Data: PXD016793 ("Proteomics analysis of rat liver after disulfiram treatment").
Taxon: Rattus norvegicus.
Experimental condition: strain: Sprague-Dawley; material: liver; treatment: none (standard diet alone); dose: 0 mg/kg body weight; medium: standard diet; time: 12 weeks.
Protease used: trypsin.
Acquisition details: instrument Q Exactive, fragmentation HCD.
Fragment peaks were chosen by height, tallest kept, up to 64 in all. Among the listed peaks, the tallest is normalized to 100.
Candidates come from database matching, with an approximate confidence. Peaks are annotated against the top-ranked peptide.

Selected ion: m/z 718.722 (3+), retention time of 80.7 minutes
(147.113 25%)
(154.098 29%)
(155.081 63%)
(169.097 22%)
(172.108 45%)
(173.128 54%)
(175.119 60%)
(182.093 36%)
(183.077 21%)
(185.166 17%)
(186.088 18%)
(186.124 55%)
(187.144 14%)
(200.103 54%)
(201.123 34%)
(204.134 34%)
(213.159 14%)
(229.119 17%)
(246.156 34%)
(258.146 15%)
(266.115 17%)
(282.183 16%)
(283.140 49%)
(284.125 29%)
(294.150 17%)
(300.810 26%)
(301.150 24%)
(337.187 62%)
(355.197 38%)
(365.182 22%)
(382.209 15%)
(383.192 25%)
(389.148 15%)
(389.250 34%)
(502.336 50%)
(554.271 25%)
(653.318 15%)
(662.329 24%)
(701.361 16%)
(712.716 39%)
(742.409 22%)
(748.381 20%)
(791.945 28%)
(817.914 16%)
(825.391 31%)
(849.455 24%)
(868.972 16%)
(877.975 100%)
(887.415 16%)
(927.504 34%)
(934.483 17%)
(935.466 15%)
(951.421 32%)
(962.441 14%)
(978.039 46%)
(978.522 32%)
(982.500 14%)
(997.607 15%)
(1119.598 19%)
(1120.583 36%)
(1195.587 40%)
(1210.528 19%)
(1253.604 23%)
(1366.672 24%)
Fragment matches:
y16^2: 877.975
int(PG): 155.081
y2-18: 186.124
b2: 200.103
int(TV-28): 173.128
y4: 502.336
b3-18: 283.140
y18^2: 978.039
a2: 172.108
p-18^3: 712.716
b2-18: 182.093
int(TV): 201.123
y2: 204.134
y17^2: 927.504
y3: 389.250
b3-17: 284.125
y14^2: 791.945
b4-17: 383.192
y1: 147.113
b3: 301.150
y15^2: 849.455
y13^2: 742.409
b2-17: 183.077
int(LD): 229.119
b16-18^2: 817.914
y16-18^2: 868.972
b4-18: 382.209
int(TVG): 258.146
b7-18: 653.318
y9: 997.607
Top hit: QATVGDVNTDRPGLLDLK(+57.02)GK, 0.85; else something else, 0.15
PTMs: carbamidomethylation on K18; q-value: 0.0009; Measured neutral mass: 2153.144 Da